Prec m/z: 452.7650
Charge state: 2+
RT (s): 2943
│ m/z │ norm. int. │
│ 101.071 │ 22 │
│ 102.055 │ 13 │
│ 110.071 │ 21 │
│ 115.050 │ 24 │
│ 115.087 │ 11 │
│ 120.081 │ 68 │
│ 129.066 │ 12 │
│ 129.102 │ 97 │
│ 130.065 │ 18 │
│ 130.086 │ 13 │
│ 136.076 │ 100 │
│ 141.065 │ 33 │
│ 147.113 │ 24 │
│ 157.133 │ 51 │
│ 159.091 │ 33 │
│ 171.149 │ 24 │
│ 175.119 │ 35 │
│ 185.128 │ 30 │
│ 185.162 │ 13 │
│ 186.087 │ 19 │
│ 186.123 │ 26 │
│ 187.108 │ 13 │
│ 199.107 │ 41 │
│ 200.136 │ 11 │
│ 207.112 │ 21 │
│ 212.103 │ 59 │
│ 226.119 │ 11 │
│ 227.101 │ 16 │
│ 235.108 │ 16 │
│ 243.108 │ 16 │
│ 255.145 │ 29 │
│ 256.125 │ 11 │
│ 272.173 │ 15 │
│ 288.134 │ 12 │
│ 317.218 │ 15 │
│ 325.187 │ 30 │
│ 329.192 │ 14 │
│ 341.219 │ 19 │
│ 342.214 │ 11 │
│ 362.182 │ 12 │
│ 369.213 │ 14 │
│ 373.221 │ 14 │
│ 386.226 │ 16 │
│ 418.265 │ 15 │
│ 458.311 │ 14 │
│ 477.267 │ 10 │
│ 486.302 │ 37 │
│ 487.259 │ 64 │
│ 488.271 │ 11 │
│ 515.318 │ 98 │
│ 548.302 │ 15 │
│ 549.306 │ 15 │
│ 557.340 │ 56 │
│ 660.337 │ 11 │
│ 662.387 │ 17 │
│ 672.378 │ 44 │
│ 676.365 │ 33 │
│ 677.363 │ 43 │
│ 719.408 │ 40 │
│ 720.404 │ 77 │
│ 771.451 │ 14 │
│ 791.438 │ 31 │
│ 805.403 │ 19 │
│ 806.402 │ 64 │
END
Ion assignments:
136.076: Y immonium
720.404: y(6)+
557.340: y(5)+
157.133: a(2)+
486.302: y(4)+
175.119: y(1)+
791.438: y(7)+
185.128: b(2)+
255.145: y(2)-NH3+
272.173: y(2)+
373.221: y(3)+
Putative peptide: LAYAITPR
Est. probability: 99%
Modified residues: none; Share of listed intensity explained: 26%; Bonds covered: 7 of 7; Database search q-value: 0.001; Source protein: Guanine deaminase (guaD, Q1LQ01); Order not shown by the fragments: none
Further peaks fit a co-eluting peptide: GGAGFPTGLK/2 at m/z 452.75, with b(2)+ 115.050, y(1)+ 147.113, b(3)+ 186.087, b(4)+ 243.108, y(3)+ 317.218, y(4)+ 418.265, y(5)+ 515.318, y(6)+ 662.387, y(7)+ 719.408

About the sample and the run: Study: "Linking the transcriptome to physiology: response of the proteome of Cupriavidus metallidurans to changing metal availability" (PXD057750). Sample from Cupriavidus metallidurans CH34. Conditions of this sample: medium: Tris-buffered mineral salt medium with sodium gluconate. Protein cleavage by trypsin. The instrument in this experiment was Orbitrap Exploris 480; ions were fragmented by HCD.